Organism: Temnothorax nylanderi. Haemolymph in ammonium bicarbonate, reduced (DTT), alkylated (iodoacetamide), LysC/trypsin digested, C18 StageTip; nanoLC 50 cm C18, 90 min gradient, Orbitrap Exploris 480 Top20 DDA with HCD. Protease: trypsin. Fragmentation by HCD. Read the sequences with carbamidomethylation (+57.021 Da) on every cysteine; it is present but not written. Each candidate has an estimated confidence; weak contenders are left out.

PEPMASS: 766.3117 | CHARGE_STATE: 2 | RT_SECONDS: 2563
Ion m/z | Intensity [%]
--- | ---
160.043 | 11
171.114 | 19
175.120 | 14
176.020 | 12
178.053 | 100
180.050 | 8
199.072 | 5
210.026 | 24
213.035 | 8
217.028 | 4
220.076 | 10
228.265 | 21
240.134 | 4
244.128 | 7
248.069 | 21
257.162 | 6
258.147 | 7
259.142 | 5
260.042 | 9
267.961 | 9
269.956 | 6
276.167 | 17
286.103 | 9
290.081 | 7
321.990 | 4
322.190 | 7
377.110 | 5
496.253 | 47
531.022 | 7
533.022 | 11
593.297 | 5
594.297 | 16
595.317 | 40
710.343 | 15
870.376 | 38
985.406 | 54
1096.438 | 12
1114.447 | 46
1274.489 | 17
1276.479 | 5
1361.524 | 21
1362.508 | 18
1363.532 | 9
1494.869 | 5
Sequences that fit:
  GLSCEDCDVGYTR - near certain
Calculated monoisotopic mass: 1530.6079 Da | Share of listed intensity explained: 55% | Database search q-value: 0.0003 | Stretches of unproven order: G1-L2, G10-Y11
Matched peaks:
mz,ion
175.120,y1
276.167,y2
496.253,y4
595.317,y5
710.343,y6
870.376,y7
985.406,y8
1114.447,y9
1274.489,y10
1361.524,y11
171.114,b2
258.147,b3
259.142,y2-NH3
1096.438,y9-H2O
240.134,b3-H2O
220.076,SC-CO internal
248.069,SC internal
290.081,CE internal
377.110,SCE internal